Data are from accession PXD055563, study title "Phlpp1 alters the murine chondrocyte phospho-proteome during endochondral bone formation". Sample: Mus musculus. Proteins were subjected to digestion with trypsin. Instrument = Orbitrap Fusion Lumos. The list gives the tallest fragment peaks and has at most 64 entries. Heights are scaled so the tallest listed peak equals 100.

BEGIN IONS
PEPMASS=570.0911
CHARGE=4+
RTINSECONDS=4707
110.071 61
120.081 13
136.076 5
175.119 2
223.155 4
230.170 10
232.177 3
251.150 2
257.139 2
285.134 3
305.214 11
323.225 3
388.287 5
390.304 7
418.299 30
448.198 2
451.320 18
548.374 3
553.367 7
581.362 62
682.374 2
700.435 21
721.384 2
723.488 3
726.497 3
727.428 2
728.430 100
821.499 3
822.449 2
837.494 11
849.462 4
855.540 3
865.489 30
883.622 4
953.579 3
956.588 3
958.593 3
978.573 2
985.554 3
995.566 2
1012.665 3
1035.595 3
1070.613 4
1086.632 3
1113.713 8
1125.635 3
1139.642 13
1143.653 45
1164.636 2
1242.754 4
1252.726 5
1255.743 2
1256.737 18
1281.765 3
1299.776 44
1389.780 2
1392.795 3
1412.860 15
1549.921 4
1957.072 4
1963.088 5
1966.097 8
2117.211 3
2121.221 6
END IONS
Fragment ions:
y1 +K(tmtpro) 451.320
y2 +K(tmtpro) 883.622
y3 +E 1012.665
y4 +T 1113.713
y5 +E 1242.754
y6 +G 1299.776
y7 +I 1412.860
y8 +H 1549.921
b1 +(tmtpro)-L 418.299
b2 +Y 581.362
b3 +F 728.430
b4 +H 865.489
b5 +I 978.573
b6 +G 1035.595
b7 +E 1164.636
y6-H2O 1281.765
a1 390.304
a2 553.367
a3 700.435
a4 837.494
int HI-CO 223.155
int HI 251.150
int FH-CO 257.139
int FH 285.134
int YFH 448.198
H immonium 110.071
F immonium 120.081
Y immonium 136.076
whole tag 305.214
Call: (tmtpro)-LYFHIGETEK(tmtpro)K(tmtpro)
Reliability: 99%
Modified residues: a TMTpro tag on the N-terminus, a TMTpro tag on K10 and a TMTpro tag on K11; Precursor error: +0.1 ppm; Bond coverage: 10 of 10; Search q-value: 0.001; Organism: Mus musculus; Cleavage: one end was not made by the enzyme; Stretches of unproven order: none